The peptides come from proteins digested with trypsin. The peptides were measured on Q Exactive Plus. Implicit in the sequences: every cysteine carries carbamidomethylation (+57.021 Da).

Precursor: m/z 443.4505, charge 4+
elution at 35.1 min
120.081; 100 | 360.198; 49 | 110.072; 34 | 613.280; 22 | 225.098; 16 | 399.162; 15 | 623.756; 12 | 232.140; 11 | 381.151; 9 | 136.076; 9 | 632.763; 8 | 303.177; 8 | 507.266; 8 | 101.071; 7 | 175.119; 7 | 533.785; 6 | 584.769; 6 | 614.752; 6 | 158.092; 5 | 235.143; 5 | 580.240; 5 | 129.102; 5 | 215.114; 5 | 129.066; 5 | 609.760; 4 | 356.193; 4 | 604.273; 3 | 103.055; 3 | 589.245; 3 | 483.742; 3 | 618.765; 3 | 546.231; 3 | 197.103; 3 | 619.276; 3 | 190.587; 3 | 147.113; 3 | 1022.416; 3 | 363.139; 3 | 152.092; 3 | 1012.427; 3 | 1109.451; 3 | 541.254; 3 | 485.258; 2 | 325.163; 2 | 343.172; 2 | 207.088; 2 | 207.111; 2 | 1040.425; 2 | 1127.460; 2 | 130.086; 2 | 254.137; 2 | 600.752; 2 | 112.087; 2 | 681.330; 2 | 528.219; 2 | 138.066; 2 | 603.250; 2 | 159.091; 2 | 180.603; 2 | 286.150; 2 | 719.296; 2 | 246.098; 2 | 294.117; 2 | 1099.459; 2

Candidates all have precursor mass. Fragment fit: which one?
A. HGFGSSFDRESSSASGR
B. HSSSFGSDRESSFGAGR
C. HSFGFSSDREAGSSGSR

HSSSFGSDRESSFGAGR, option B.

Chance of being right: 99%
Peak labels: y1 175.119, y2 232.140, y3 303.177, y3 2+ 152.092, y4 360.198, y4 2+ 180.603, y5 507.266, y5 2+ 254.137, y7 681.330, y9 2+ 483.742, y10 2+ 541.254, y11 2+ 584.769, y12 2+ 613.280, b2 225.098, b4 399.162, b5 546.231, b6 603.250, b11 2+ 589.245, b12 2+ 632.763, y1-NH3 158.092, y2-NH3 215.114, y3-NH3 286.150, y4-NH3 343.172, y12-H2O 2+ 604.273, b2-H2O 207.088, b3-H2O 294.117, b4-H2O 381.151, b5-H2O 528.219, b11-H2O 2+ 580.240, b12-H2O 2+ 623.756, a2 197.103, int GA-CO 101.071, int GA 129.066, immonium H 110.072, immonium R-NH3 112.087, immonium F 120.081